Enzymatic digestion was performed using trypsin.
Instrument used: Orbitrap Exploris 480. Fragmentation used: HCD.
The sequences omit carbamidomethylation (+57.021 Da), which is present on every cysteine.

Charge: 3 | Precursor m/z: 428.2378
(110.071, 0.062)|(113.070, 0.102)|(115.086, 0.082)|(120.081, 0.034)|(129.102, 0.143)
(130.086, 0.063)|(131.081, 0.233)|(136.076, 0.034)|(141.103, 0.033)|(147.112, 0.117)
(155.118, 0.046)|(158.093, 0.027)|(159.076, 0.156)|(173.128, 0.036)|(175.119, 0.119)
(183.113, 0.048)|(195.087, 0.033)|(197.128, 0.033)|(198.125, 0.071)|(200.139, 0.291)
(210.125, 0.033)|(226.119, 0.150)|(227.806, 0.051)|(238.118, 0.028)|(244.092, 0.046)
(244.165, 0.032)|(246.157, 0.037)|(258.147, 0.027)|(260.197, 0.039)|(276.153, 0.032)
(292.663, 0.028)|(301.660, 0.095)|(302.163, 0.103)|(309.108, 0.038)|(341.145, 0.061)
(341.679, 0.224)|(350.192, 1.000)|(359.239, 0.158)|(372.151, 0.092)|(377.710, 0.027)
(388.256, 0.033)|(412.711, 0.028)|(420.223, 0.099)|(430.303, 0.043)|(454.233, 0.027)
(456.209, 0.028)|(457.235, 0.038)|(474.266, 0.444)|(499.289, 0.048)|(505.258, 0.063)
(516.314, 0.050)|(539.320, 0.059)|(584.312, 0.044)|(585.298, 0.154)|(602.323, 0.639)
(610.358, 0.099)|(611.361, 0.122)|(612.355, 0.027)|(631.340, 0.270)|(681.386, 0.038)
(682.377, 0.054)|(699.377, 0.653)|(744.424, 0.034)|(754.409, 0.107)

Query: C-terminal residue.
Lysine, i.e. K.

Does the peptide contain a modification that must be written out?
No reportable modification.

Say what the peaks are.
{"129.102": "y(1)-H2O", "130.086": "y(1)-NH3", "147.112": "y(1)", "258.147": "y(2)-H2O", "276.153": "y(2)", "301.660": "y(6)²⁺", "505.258": "y(5)", "539.320": "b(5)", "584.312": "y(6)-H2O", "585.298": "y(6)-NH3", "602.323": "y(6)", "610.358": "b(6)", "681.386": "b(7)"}

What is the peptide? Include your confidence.
KPLEAAAPGTAEK (almost certain, 99%)